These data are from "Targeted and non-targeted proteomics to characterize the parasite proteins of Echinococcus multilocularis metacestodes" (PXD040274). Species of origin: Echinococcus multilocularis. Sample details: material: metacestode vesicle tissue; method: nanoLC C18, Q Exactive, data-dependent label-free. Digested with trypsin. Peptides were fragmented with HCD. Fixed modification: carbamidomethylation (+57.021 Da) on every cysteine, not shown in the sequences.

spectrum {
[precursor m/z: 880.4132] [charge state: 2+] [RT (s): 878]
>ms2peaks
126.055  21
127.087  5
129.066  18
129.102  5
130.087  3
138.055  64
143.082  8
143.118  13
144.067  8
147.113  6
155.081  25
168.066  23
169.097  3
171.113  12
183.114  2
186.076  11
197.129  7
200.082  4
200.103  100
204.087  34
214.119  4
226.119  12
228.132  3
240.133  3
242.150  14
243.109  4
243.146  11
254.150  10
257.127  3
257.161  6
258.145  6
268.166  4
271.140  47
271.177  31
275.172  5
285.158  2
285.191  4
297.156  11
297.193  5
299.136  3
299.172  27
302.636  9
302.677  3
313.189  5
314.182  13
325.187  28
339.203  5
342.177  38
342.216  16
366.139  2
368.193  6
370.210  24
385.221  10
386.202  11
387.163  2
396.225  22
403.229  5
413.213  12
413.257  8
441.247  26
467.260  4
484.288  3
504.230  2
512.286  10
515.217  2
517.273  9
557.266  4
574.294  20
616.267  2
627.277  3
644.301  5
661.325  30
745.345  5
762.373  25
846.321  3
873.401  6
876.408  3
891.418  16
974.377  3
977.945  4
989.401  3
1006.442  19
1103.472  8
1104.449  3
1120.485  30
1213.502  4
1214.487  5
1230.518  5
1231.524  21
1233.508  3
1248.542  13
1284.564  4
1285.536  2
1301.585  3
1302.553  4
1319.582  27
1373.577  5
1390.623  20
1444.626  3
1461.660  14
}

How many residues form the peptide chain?
18 amino acid residues.

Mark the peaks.
  129.07 b2
  129.10 y1-18
  130.09 y1-17
  143.08 internal AA
  143.12 internal AV-28
  147.11 y1
  171.11 internal AV
  200.10 b3
  214.12 internal AAA
  242.15 internal AAV
  243.11 internal QN
  257.13 internal QQ
  257.16 y2-18
  258.15 y2-17
  271.14 internal AAQ
  271.18 a4
  275.17 y2
  299.17 b4
  313.19 internal AAVA
  342.18 internal AAAQ
  342.22 a5
  370.21 b5
  385.22 y3-18
  386.20 y3-17
  387.16 internal SGNQ
  403.23 y3
  441.25 b6
  484.29 a7
  512.29 b7
  517.27 y4
  557.27 y5-17
  574.29 y5
  616.27 y11-17^2
  644.30 y6-17
  661.33 y6
  745.35 y7-17
  762.37 y7
  873.40 y8-18
  891.42 y8
  1006.44 y9
  1103.47 y10-17
  1120.49 y10
  1231.52 y11-17
  1248.54 y11
  1301.59 y12-18
  1302.55 y12-17
  1319.58 y12
  1390.62 y13
  1444.63 y14-17
  1461.66 y14

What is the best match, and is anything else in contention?
1. GAAVAAAQNDETSGNQQK, probability 99%